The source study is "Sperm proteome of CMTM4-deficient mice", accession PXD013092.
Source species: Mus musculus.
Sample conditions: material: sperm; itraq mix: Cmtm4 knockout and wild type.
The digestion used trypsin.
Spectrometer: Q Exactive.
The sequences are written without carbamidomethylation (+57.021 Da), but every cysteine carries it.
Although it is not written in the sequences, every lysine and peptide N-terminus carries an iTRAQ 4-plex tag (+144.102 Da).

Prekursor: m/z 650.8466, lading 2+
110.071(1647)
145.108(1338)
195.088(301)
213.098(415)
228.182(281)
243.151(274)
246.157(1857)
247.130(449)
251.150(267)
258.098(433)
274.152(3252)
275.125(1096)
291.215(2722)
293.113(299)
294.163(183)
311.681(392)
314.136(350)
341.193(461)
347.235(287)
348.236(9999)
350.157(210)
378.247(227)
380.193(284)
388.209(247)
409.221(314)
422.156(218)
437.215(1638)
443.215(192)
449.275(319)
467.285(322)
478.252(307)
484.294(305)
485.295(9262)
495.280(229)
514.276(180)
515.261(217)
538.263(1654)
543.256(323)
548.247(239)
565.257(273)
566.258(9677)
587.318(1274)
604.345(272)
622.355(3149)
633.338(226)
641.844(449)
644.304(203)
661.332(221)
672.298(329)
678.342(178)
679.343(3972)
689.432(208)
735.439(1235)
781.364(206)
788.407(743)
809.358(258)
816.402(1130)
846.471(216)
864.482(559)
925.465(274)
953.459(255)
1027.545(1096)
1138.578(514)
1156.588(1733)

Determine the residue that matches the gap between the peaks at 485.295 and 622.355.
Spacing 137.060 -> histidine (H), residue mass 137.059.

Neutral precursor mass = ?
Using (m/z − 1.00728) × 2, the mass is 1299.679 Da.

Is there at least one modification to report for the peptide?
No modifications to list.

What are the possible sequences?
EYEIHHGK
Confidence: 0.99

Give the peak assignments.
348.236 = y2, 566.258 = b3, 485.295 = y3, 679.343 = b4, 274.152 = b1, 622.355 = y4, 291.215 = y1, 246.157 = a1, 538.263 = a3, 110.071 = immonium H, 437.215 = b2, 145.108 = tag ion, 735.439 = y5, 816.402 = b5, 275.125 = internal HH, 1027.545 = y7, 788.407 = a5, 864.482 = y6, 247.130 = internal HH-CO, 641.844 = precursor-H2O^2, 311.681 = y4^2, 543.256 = internal YEIH, 467.285 = y3-H2O, 409.221 = a2, 195.088 = internal HG, 293.113 = internal YE, 380.193 = internal EIH, 925.465 = a6, 604.345 = y4-H2O, 251.150 = internal IH, 953.459 = b6, 388.209 = internal IHH, 548.247 = b3-H2O, 661.332 = b4-H2O, 846.471 = y6-H2O, 514.276 = y7^2

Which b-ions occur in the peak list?
b1, b2, b3, b4, b5 and b6.

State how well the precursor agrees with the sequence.
Calculated m/z 650.8480 implies an error of -2.2 ppm.

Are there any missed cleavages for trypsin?
No, none.